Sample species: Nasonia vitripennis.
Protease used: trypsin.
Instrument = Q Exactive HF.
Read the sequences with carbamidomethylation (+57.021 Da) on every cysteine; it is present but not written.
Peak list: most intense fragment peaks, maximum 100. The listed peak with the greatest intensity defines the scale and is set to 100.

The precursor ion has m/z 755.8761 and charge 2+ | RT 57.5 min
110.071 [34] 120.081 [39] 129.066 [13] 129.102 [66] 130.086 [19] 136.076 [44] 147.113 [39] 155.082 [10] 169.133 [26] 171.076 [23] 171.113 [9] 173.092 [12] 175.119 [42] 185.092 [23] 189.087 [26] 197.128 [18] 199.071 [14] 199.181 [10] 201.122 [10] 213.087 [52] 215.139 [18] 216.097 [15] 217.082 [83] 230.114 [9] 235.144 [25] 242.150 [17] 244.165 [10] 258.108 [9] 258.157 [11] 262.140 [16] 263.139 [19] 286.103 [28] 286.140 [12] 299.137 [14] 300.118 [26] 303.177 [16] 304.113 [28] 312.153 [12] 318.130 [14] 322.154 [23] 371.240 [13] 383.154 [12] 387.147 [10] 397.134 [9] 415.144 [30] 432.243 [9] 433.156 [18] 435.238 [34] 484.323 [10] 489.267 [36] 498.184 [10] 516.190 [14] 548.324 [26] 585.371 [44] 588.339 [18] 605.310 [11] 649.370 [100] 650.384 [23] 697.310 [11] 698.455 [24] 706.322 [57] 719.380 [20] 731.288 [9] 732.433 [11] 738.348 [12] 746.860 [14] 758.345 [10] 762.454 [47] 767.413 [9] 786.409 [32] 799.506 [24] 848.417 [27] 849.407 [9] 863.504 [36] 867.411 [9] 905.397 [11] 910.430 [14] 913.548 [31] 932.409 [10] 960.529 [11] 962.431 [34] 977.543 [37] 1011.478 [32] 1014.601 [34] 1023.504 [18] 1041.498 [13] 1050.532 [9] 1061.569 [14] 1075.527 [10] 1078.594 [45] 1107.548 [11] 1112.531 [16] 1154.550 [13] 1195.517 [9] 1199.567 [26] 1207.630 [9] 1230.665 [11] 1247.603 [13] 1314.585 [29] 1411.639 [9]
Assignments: y1 +R (175.119); y2 +M(+15.99) (322.154); y3 +L (435.238); y4 +L (548.324); y5 +T (649.370); y6 +I (762.454); y7 +T (863.504); y8 +N (977.543); y9 +T (1078.594); y10 +E (1207.630); b2 +TD (217.082); b3 +S (304.113); b4 +E (433.156); y2-64 (258.157); y3-64 (371.240); y4-64 (484.323); y5-64 (585.371); y6-64 (698.455); y7-64 (799.506); y8-64 (913.548); y9-17 (1061.569); y11-64 (1230.665); b2-18 (199.071); b3-18 (286.103); b4-18 (415.144); b5-18 (516.190); b7-18 (731.288); a2 (189.087); int(SET-18) (300.118); int(SET) (318.130)
Candidate: TDSETNTITLLM(+15.99)R
How sure: 99%
Mods: oxidation on M12
Molecular formula: C61H107N17O25S
Calculated mass: 1509.7345 Da
Measured neutral mass: 1509.738 Da
Apparently also in the isolation window: VPDSTYEMVGGLDK, charge 2, m/z 755.86; its peaks: y1 (147.113); b2 (197.128); y2 (262.140); b3 (312.153); y4 (432.243); y5 (489.267); y6 (588.339); y7 (719.380); y8 (848.417); y9 (1011.478); y10 (1112.531); y11 (1199.567); y12 (1314.585); y13 (1411.639)